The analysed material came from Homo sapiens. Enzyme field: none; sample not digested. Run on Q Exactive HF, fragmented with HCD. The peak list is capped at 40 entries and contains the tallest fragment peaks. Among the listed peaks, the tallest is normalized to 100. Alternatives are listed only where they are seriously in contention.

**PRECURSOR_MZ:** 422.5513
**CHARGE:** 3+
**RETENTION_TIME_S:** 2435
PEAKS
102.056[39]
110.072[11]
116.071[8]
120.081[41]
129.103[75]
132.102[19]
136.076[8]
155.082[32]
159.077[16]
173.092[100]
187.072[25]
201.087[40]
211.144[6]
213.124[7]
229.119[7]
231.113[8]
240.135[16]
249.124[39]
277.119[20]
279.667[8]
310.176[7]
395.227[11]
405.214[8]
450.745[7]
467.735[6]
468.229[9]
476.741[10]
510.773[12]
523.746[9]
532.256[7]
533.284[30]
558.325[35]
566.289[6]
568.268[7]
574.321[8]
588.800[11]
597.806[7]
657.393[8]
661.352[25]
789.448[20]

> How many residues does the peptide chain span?
Its length is 11 residues.

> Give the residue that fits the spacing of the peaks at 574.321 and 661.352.
Taking the difference yields 87.031, in agreement with serine (S), residue mass 87.032.

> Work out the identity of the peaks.
immonium E = 102.056 | immonium F = 120.081 | y_1 = 132.102 | internal-SA = 159.077 | a_2 = 173.092 | b_2 = 201.087 | y_2-NH3 = 229.119 | internal-EF-CO = 249.124 | internal-EF = 277.119 | y_7^2+ = 395.227 | internal-FEK = 405.214 | y_8-H2O^2+ = 450.745 | y_9^2+ = 533.284 | y_5 = 574.321 | y_10-H2O^2+ = 588.800 | y_10^2+ = 597.806 | y_6 = 661.352 | y_7 = 789.448

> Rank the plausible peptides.
AEFEKSAKENL
Match confidence: 0.99

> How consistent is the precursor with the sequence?
With a calculated m/z of 422.5506, the error comes to +1.7 ppm.

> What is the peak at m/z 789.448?
mz=789.448; ion=y_7; description=the last 7 residues (KSAKENL), charge 1+

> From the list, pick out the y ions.
y1, y5, y6, y7, y9 and y10.